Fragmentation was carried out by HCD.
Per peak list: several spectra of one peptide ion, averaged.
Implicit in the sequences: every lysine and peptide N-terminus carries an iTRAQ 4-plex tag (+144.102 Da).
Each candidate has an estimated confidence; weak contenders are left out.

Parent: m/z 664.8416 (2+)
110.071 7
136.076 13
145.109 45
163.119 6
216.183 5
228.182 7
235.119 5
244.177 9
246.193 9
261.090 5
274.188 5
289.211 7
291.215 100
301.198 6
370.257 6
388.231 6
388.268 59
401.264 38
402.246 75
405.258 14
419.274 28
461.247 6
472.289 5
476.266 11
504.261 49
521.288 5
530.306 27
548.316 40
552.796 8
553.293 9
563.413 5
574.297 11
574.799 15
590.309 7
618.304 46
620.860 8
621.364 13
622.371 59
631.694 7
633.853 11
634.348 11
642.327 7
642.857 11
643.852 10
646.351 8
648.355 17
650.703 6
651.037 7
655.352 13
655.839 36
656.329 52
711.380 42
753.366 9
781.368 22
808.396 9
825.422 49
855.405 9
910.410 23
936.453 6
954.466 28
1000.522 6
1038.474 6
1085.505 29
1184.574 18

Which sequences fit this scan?
VMENYEQK
Conf.: almost certain
Close rivals: -

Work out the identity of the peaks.
  136.076 imm Y
  145.109 cleaved tag
  216.183 a1
  244.177 b1
  261.090 internal ME
  274.188 y1-NH3
  291.215 y1
  401.264 y2-H2O
  402.246 y2-NH3
  419.274 y2
  476.266 a3
  504.261 b3
  530.306 y3-H2O
  548.316 y3
  590.309 a4
  618.304 b4
  655.839 parent-H2O 2+
  656.329 parent-NH3 2+
  711.380 y4
  753.366 a5
  781.368 b5
  808.396 y5-NH3
  825.422 y5
  910.410 b6
  936.453 y6-H2O
  954.466 y6
  1038.474 b7
  1085.505 y7

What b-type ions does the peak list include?
b1, b3, b4, b5, b6 and b7.

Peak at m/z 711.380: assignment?
You are looking at y4 at m/z 711.380, which corresponds to the last 4 residues (YEQK), charge 1+.

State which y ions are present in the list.
y1, y2, y3, y4, y5, y6 and y7.